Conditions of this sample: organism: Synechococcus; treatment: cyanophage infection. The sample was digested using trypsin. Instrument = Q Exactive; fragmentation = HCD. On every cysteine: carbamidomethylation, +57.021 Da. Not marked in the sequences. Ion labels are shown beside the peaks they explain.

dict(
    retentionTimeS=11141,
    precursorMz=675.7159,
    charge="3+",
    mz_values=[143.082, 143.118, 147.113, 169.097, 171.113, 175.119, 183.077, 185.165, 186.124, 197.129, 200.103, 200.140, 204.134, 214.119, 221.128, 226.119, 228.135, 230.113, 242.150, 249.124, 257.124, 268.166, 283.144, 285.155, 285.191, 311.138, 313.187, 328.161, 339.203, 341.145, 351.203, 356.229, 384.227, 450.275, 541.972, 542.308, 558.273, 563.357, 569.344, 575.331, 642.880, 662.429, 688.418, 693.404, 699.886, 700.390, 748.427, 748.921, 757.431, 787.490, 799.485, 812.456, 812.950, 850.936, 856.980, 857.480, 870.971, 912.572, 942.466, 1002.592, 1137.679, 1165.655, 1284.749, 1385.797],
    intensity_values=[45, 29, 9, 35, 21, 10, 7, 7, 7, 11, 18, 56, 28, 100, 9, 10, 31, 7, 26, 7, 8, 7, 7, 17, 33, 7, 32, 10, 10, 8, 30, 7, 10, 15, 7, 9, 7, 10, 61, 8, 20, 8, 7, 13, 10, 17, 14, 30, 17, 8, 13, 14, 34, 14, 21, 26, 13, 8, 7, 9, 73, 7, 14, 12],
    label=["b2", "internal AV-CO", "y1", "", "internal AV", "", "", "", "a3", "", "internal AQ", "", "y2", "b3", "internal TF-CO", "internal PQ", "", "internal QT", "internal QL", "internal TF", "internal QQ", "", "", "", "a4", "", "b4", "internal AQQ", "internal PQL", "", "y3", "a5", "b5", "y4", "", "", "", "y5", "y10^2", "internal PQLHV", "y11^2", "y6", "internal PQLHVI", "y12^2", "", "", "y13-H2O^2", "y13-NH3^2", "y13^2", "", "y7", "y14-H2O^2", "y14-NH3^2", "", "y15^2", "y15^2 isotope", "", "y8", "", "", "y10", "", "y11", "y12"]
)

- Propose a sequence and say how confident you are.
  AAAVAQQTFPQLHVIVFGK
Conf.: 0.99

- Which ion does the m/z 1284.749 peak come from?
  m/z: 1284.749 | Ion: y11 | Description: the last 11 residues (FPQLHVIVFGK), charge 1+

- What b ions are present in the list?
  b2, b3, b4 and b5.

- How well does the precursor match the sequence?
  Error in ppm: +2.5 (calculated m/z 675.7142).

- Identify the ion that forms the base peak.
  m/z 214.119 corresponds to b3, i.e. the first 3 residues (AAA), charge 1+.